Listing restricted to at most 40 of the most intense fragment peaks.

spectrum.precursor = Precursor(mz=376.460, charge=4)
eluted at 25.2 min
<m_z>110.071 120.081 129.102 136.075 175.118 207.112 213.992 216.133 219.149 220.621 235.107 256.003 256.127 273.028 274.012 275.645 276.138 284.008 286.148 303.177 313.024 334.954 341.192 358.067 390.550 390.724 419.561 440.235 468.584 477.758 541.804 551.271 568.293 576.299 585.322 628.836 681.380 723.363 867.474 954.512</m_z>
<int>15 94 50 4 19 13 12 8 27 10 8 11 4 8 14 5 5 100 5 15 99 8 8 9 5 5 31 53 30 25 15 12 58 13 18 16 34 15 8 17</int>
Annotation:
175.118,y1+ +R
303.177,y2+ +Q
440.235,y3+ +H
220.621,y3++
568.293,y4+ +Q
681.380,y5+ +I
341.192,y5++
390.724,y6++ +V
867.474,y7+ +S
954.512,y8+ +S
477.758,y8++
541.804,y9++ +K
585.322,y10++ +S
390.550,y10+++
628.836,y11++ +S
419.561,y11+++
468.584,y12+++ +F
723.363,b7+
286.148,y2-NH3+
551.271,y4-NH3+
276.138,y4-NH3++
219.149,a2+
207.112,int FS-CO
216.133,int SK
235.107,int FS
110.071,immonium H
120.081,immonium F
Best hit: VFSSKSSVIQHQR - fairly confident
Molecular formula: C65H107N21O20
Monoisotopic mass: 1501.8001 Da
Share of listed intensity explained: 63%
Bond coverage: 12 of 12
Source protein: Zinc finger protein 2 (ZNF2, Q9BSG1)
Location: 405-417
Protein's organism: Homo sapiens
Precursor neutral mass: 1501.811 Da

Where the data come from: Taxonomy: Homo sapiens. The protease here was trypsin. Frag. method: HCD.